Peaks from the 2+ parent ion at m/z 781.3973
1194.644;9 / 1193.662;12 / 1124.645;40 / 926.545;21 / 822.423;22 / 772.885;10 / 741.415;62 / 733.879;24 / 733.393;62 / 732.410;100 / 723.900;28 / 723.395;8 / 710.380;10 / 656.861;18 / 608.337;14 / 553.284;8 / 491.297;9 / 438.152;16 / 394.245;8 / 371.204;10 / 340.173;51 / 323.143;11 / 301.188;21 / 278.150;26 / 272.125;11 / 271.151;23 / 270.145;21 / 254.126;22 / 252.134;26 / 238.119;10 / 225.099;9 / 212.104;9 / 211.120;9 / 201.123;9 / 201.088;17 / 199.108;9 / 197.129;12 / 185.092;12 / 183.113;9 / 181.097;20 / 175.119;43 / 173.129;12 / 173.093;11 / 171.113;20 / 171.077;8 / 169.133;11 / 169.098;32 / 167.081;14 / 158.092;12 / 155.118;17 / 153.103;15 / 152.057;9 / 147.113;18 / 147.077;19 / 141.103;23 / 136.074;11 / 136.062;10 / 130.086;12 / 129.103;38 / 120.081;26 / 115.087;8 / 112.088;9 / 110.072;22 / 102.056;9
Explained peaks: 175.119 [y1 +R]; 926.545 [y9]; 1124.645 [y11 +PT]; 271.151 [b2 +NR]; 438.152 [b3 +S(+79.97)]; 158.092 [y1-17]; 1193.662 [y12-98]; 254.126 [b2-17]; 340.173 [b3-98]; 732.410 [precursor-98^2+]; 772.885 [precursor-17^2+]; 252.134 [int. TPA-18]; 270.145 [int. TPA]; 112.088 [imm(R-17)]
First choice: NRS(+79.97)PTPATLAQGLR (prob. 90%)
Molecular formula: C62H109N22O23P | Precursor error: +1.7 ppm | Bond coverage: 4 of 13 | Species: Neurospora crassa | Neutral mass: 1560.780 Da | Order taken from the database: N1-R2, P4-T5, P6-L13

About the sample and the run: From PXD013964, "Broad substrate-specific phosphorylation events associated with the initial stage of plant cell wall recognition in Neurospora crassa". Sample origin: Neurospora crassa. Recorded for this sample: strain: FGSC 2489; genotype: wild type; medium: Vogel's salts, pre-grown on 2% sucrose; treatment: D-galacturonic acid + L-rhamnose; dose: 1 mM each; time: 2 minute; extract: IMAC phosphopeptide enrichment. Digestion: trypsin. Measurements were performed with Q Exactive as the instrument.